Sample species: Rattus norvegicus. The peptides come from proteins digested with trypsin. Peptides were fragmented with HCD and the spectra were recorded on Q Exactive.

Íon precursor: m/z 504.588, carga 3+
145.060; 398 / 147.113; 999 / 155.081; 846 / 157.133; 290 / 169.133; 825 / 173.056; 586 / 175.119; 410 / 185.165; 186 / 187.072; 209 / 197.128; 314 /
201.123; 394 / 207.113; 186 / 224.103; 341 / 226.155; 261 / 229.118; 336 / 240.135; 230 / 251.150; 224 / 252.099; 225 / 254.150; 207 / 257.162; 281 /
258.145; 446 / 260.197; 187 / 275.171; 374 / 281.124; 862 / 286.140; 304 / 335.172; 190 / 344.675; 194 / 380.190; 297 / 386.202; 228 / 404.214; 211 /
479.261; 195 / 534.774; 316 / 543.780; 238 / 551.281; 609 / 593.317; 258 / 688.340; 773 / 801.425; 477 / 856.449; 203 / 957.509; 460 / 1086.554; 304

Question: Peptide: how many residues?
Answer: Number of residues: 14.

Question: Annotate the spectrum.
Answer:
ion	m/z
y1	147.113
y2	275.171
y3	404.214
y4	551.281
y5	688.340
y5²⁺	344.675
y6	801.425
y8	957.509
y8²⁺	479.261
y9	1086.554
y9²⁺	543.780
y10²⁺	593.317
b2	173.056
y2-H2O	257.162
y2-NH3	258.145
y3-H2O	386.202
y9-H2O²⁺	534.774
a2	145.060
internal GP	155.081
internal PV-CO	169.133
internal Q(+0.98)G	187.072
internal PV	197.128
internal VQ(+0.98)-CO	201.123
internal VQ(+0.98)	229.118
internal IH	251.150
internal GPV	254.150
internal VQ(+0.98)G	286.140

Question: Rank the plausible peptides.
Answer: GDGPVQ(+0.98)GVIHFEQK
Probability: 99%

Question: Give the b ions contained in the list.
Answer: b2.

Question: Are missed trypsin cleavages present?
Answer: It has none.

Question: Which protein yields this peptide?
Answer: Superoxide dismutase [Cu-Zn] (Sod1, P07632), residues 11 to 24; it is shared, with other genes numbering 1.

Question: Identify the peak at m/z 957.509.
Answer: The peak at m/z 957.509 is y8: the last 8 residues (GVIHFEQK), charge 1+.